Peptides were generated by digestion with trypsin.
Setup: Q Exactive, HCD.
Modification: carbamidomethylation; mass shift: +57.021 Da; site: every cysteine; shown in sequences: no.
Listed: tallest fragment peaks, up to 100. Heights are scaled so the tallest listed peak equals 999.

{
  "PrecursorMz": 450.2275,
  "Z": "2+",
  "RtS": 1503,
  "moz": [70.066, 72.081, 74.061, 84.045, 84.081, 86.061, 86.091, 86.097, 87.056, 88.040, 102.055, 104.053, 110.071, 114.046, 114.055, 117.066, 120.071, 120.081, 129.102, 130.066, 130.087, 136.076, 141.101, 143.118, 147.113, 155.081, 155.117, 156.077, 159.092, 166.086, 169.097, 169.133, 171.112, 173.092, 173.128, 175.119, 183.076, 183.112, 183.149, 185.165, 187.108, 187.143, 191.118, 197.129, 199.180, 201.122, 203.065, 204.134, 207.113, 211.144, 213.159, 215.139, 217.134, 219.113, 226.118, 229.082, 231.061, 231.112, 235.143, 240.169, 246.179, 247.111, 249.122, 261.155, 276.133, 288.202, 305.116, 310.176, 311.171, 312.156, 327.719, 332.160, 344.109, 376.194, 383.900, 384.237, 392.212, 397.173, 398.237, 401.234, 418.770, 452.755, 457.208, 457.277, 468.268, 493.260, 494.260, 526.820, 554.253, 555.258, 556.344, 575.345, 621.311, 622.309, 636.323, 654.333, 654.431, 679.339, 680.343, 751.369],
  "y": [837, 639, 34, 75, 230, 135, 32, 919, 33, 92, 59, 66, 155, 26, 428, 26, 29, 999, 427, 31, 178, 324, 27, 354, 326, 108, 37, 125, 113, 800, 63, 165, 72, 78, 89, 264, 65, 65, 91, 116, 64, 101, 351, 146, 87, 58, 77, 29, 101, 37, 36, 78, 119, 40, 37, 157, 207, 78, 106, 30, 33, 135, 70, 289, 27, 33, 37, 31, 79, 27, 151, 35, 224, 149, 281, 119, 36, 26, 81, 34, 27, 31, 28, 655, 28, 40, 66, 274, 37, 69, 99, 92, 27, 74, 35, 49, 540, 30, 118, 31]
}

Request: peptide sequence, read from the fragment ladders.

Precursor m/z 450.2275 at 2+ works out to 898.440 Da neutral mass.

From the C-terminus, the y series, with water plus one proton (19.018) as its origin:
y1 147.113: +128.095 = K
y2 261.155: +114.042 = N
y4 457.277: +196.122 = a gap that could be P + V
y5 556.344: +99.067 = V
Step from the last y ion to MH+: 343.10 = a stretch of undetermined residues

The b series goes from the N-terminus, and its starting value is a proton (1.007):
b1 114.055: +113.048 = A with the terminal +42.01
b2 229.082: +115.027 = D
b3 344.109: +115.027 = D

These singly charged ions give only part of the sequence: [+42.0106]-ADDV{196.122}NK.

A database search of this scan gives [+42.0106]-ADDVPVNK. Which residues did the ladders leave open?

PV accounts for the 196.122 gap (calc. 196.121).
Whole peptide: calculated 898.440 Da, measured 898.440.

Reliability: very high
Labelled peaks: y1 (147.113); y2 (261.155); y4 (457.277); y5 (556.344); b1 (114.055); b2 (229.082); b3 (344.109); y1-H2O (129.102); y1-NH3 (130.087); a1 (86.061); internal PVN (311.171); internal DVP (312.156); P immonium (70.066); V immonium (72.081); K-NH3 immonium (84.081); N immonium (87.056); D immonium (88.040)